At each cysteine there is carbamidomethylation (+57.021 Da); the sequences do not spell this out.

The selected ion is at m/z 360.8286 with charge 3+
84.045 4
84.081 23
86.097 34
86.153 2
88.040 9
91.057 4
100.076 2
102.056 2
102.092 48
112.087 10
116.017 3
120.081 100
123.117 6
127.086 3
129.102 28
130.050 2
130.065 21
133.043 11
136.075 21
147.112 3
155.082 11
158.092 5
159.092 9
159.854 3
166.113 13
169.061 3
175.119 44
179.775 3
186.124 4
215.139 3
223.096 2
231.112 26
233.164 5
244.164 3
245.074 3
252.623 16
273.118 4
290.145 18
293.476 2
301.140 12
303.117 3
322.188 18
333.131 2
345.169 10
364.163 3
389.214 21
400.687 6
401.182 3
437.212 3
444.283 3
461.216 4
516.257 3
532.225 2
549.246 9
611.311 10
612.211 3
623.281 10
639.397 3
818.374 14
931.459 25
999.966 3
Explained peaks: 175.119 [y1 +R], 290.145 [y2 +D], 389.214 [y3 +V], 549.246 [y4 +C], 186.124 [b2 +GK], 158.092 [y1-NH3], 273.118 [y2-NH3], 84.081 [immonium K-NH3], 88.040 [immonium D], 112.087 [immonium R-NH3], 133.043 [immonium C(cam)], 159.092 [immonium W]
Interpretation: GKCWCVDR (0.99)
PTMs: only the fixed ones | Share of listed intensity explained: 24% | Bonds covered: 5 of 7 | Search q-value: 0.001 | Protein: Insulin-like growth factor-binding protein 4 (IGFBP4, P22692) | Protein positions: 224-231 | Protein's organism: Homo sapiens | Observed mass: 1079.464 Da | Residues the ladder does not order: G1-K2, C3-W4

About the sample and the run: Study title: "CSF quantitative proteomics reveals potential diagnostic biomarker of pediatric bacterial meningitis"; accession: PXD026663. Source organism: Homo sapiens. Sample details: material: cerebrospinal fluid. The enzyme used for digestion was trypsin. The data come from Q Exactive. These are deconvoluted peaks, so an ion of higher charge, the precursor included, can appear at its 1+ m/z.